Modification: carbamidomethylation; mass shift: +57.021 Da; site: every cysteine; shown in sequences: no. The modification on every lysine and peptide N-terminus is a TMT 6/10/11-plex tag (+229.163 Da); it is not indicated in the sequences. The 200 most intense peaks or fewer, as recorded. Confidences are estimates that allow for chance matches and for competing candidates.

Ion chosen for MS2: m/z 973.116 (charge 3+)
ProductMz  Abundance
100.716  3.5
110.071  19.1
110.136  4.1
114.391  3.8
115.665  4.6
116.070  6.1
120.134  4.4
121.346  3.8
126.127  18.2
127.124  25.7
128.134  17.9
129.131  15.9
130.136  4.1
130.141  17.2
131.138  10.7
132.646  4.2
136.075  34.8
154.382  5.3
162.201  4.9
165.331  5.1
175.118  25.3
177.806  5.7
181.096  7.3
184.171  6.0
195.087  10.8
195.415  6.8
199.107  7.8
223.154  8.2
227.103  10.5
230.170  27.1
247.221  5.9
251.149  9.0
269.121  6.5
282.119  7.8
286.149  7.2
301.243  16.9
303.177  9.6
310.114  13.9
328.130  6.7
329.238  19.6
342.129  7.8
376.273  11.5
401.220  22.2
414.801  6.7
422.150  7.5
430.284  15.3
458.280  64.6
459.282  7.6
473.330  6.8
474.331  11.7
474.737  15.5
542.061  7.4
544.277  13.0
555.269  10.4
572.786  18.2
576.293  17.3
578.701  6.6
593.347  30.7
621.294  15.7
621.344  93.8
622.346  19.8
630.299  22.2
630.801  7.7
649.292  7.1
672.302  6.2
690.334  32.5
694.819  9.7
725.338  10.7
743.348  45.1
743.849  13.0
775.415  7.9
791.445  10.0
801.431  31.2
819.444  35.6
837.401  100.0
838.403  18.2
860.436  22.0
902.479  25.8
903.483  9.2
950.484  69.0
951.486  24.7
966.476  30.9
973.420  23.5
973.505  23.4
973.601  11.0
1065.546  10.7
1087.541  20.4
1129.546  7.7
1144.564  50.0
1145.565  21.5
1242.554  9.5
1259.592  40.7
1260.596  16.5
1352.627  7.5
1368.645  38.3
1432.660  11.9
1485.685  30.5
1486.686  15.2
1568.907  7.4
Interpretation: VEYPTM(ox)YSTDPEN(deam)GHLFNCIQR
Reliability: 99%
Runners-up: none
Chemical formula: C124[13C]4H190N31[15N]O42S2
Calculated mass: 2916.3261 Da
Matched intensity: 81%
Species: Felis catus
Assignments: imm H at 110.071 | tag reporter at 126.127 | tag reporter at 127.124 | tag reporter at 128.134 | tag reporter at 129.131 | tag reporter at 130.136 | tag reporter at 130.141 | tag reporter at 131.138 | imm Y at 136.075 | y1 at 175.118 | internal PT-H2O at 181.096 | internal GH at 195.087 | internal PT at 199.107 | internal HL-CO at 223.154 | internal PE at 227.103 | whole tag at 230.170 | internal HL at 251.149 | y2-NH3 at 286.149 | a1 at 301.243 | y2 at 303.177 | internal N(deam)GH at 310.114 | b1 at 329.238 | internal DPE at 342.129 | internal FNC at 422.150 | a2 at 430.284 | b2 at 458.280 | b2 isotope at 459.282 | y8++ at 544.277 | y9++ at 572.786 | y4 at 576.293 | a3 at 593.347 | b3 at 621.344 | b3 isotope at 622.346 | y10++ at 630.299 | y10++ isotope at 630.801 | internal PEN(deam)GHL at 649.292 | y5 at 690.334 | y11++ at 694.819 | y12++ at 743.348 | y12++ isotope at 743.849 | a5 at 791.445 | b5-H2O at 801.431 | b5 at 819.444 | y6 at 837.401 | y6 isotope at 838.403 | b6-CH4SO at 902.479 | b6-CH4SO isotope at 903.483 | y7 at 950.484 | y7 isotope at 951.486 | b6 at 966.476 | b7-CH4SO at 1065.546 | y8 at 1087.541 | b7 at 1129.546 | y9 at 1144.564 | y9 isotope at 1145.565 | y10-NH3 at 1242.554 | y10 at 1259.592 | y10 isotope at 1260.596 | b10-CH4SO at 1368.645 | b10 at 1432.660 | y12 at 1485.685 | y12 isotope at 1486.686

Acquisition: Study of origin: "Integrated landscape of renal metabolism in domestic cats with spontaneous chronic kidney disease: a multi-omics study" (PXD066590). Sample species: Felis catus. Sample conditions: material: kidney cortex. Cleaved with trypsin. The instrument was Orbitrap Fusion Lumos.